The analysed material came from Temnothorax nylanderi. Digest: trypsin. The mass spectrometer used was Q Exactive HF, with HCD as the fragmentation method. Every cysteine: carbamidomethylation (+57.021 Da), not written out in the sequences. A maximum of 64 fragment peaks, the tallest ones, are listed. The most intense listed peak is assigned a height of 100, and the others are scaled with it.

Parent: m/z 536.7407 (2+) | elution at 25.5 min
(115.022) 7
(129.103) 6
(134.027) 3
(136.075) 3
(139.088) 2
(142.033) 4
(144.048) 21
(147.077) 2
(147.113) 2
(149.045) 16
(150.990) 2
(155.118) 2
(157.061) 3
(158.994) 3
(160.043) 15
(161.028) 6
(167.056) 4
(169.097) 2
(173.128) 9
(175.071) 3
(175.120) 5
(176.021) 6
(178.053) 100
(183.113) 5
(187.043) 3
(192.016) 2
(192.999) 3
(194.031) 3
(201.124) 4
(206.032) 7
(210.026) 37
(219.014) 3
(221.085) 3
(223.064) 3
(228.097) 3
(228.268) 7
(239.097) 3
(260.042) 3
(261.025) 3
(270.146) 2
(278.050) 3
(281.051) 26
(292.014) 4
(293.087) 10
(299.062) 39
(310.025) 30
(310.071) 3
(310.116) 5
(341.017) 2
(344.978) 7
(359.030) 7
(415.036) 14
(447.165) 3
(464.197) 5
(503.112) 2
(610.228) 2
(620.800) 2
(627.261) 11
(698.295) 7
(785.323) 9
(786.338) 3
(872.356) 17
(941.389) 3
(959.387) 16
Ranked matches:
- LSSSAYCER (very strong, 99%)
Elemental formula: C43H69N13O17S
Mass error: +1.2 ppm
Cleavages seen: 7 of 8
Stretches of unproven order: C7-E8
Assigned peaks: y7 872.356 | y8 959.387 | y4 627.261 | a2 173.128 | y6 785.323 | y5 698.295 | y3 464.197 | b2-H2O 183.113 | y1 175.120 | b2 201.124 | imm. Y 136.075 | y8-H2O 941.389 | y3-NH3 447.165 | b3-H2O 270.146 | y4-NH3 610.228